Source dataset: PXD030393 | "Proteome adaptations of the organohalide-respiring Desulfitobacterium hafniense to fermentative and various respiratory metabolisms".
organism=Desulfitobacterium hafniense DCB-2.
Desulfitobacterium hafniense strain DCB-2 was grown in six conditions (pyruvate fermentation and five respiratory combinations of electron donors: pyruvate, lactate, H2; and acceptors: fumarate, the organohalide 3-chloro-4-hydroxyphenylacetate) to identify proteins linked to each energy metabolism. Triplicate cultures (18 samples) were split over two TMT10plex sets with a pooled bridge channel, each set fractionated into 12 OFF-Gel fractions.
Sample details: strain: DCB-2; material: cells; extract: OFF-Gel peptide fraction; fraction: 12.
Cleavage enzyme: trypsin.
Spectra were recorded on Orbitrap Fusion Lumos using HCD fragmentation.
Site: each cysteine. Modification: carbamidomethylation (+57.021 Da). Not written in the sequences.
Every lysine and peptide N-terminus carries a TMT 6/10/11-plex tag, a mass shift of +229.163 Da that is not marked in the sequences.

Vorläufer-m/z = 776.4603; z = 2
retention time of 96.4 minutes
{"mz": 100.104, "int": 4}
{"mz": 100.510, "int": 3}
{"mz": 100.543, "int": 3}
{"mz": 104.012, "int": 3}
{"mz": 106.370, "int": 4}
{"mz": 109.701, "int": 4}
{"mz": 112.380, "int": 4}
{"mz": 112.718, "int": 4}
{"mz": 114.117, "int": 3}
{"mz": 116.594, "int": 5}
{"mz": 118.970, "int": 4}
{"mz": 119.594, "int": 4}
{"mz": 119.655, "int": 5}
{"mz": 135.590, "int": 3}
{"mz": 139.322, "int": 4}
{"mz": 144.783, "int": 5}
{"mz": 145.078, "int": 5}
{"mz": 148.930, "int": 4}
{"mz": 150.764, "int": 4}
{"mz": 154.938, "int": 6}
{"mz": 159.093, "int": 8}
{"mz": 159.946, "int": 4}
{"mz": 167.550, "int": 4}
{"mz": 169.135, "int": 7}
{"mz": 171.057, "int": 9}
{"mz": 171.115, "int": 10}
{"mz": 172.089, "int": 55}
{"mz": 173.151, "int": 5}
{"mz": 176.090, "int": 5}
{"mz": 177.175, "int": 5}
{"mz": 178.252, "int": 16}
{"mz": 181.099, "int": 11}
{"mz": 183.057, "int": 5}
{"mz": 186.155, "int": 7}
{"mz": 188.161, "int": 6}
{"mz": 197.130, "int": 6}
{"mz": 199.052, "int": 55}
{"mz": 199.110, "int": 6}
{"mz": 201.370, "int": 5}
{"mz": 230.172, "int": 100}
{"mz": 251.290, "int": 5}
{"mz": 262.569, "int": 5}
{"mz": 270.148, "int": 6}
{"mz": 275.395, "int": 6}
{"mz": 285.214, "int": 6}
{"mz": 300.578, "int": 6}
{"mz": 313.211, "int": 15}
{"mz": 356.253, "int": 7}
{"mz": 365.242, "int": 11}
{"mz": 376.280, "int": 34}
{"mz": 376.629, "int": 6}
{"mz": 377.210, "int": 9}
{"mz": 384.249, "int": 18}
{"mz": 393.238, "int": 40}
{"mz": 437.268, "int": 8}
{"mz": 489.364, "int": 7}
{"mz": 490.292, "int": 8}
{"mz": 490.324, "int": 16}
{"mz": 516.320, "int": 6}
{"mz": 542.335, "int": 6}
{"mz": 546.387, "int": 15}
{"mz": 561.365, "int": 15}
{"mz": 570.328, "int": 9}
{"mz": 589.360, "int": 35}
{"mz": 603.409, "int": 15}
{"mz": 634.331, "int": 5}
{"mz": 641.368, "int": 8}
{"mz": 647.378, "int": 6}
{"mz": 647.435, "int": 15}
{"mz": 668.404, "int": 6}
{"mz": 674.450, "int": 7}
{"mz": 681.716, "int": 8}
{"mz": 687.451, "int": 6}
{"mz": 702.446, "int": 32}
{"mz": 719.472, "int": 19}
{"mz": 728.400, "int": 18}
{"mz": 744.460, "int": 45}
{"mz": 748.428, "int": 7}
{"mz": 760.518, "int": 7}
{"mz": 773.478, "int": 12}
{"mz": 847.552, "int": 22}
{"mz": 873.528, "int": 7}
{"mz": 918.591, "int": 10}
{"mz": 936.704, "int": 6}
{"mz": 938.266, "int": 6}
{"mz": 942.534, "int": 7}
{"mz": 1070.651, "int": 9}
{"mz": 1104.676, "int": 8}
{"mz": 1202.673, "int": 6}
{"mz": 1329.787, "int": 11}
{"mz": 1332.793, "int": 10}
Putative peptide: M(+15.99)AWASITGLK (confidence 90%)
Modifications: oxidation on M1 | Molecular formula: C65[13C]8H120N14[15N]2O18S | Calculated monoisotopic mass: 1550.8896 Da | Precursor mass error: +10.6 ppm | Share of listed intensity explained: 34% | Cleavages seen: 9 of 9 | Species: Desulfitobacterium hafniense | Precursor neutral mass: 1550.906 Da | Order not fixed by the main ion series: none
Annotated peaks:
159.093: imm(W)
230.172: cleaved tag
376.280: y1
377.210: b1
384.249: b2-CH4SO
489.364: y2
546.387: y3
570.328: b3-CH4SO
634.331: b3
641.368: b4-CH4SO
647.435: y4
728.400: b5-CH4SO
744.460: prec-CH4SO²⁺
760.518: y5
847.552: y6
918.591: y7
942.534: b7-CH4SO
1104.676: y8